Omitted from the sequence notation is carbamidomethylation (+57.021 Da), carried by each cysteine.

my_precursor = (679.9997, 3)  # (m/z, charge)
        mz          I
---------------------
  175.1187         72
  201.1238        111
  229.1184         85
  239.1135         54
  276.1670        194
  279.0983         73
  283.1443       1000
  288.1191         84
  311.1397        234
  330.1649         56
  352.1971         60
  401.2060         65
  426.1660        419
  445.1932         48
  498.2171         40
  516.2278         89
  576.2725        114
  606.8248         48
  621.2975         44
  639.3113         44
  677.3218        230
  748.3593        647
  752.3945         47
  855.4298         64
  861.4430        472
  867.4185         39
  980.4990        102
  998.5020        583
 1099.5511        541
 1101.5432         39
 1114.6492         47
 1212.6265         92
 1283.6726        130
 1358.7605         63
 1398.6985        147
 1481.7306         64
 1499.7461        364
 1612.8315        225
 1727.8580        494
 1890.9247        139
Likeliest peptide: FYDLTDALTHLATGNETR
Reliability: 0.99
Matched intensity: 94% | Backbone bonds with an ion: 15 of 17
Peak labels: 175.1187 -> y1, 201.1238 -> internal DL-CO, 229.1184 -> internal DL, 239.1135 -> internal TH, 276.1670 -> y2, 279.0983 -> internal YD, 283.1443 -> a2, 288.1191 -> internal TDA, 311.1397 -> b2, 330.1649 -> internal DLT, 352.1971 -> internal LTH, 401.2060 -> internal LTDA, 426.1660 -> b3, 445.1932 -> internal DLTD, 576.2725 -> y5, 606.8248 -> y11++, 677.3218 -> y6, 748.3593 -> y7, 855.4298 -> y16-H2O++, 861.4430 -> y8, 980.4990 -> y9-H2O, 998.5020 -> y9, 1099.5511 -> y10, 1212.6265 -> y11, 1283.6726 -> y12, 1398.6985 -> y13, 1481.7306 -> y14-H2O, 1499.7461 -> y14, 1612.8315 -> y15, 1727.8580 -> y16, 1890.9247 -> y17

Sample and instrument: Species sampled: Verticillium dahliae JR2. Sample conditions: strain: JR2; material: mycelium; medium: simulated xylem medium; time: 2 days; extract: GFP pull-down eluate. Protease for the digest: trypsin. Recorded on Q Exactive HF. The peak lists were processed by MaxQuant, which moves fragments of known charge to their 1+ m/z.